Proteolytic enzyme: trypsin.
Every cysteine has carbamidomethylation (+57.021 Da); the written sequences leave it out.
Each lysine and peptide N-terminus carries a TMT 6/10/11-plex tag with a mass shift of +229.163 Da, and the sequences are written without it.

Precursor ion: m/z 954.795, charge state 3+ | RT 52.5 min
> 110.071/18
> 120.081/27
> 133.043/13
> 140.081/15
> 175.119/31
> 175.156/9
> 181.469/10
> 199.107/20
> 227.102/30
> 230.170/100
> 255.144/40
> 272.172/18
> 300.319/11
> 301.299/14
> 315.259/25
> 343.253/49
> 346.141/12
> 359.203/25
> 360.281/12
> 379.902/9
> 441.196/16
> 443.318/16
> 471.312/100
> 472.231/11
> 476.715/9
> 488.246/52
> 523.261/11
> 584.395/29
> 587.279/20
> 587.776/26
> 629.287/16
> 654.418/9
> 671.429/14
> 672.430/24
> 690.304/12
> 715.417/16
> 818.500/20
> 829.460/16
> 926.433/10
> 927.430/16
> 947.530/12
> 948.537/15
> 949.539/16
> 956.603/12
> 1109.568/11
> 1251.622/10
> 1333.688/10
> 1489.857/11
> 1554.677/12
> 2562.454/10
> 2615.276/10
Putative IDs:
- LQISFECAAPEVDETPRSDESPR (99%)
Modifications: only the fixed ones | Elemental formula: C118[13C]4H193N32[15N]O44S | Calculated monoisotopic mass: 2861.3704 Da | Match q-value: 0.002 | Stretches of unproven order: E6-D13, E14-T15, P16-R17, S18-D19
Labelled peaks: 120.08: imm F | 133.04: imm C(cam) | 175.12: y1 | 199.11: TP internal | 227.10: PE internal | 230.17: whole tag | 255.14: y2-NH3 | 272.17: y2 | 315.26: a1 | 343.25: b1 | 359.20: y3 | 441.20: PEVD internal | 443.32: a2 | 471.31: b2 | 472.23: y8 2+ | 488.25: y4 | 584.40: b3 | 587.28: y10 2+ | 587.78: y10 2+ M+1 | 671.43: b4 | 690.30: y6 | 818.50: b5 | 926.43: y8-NH3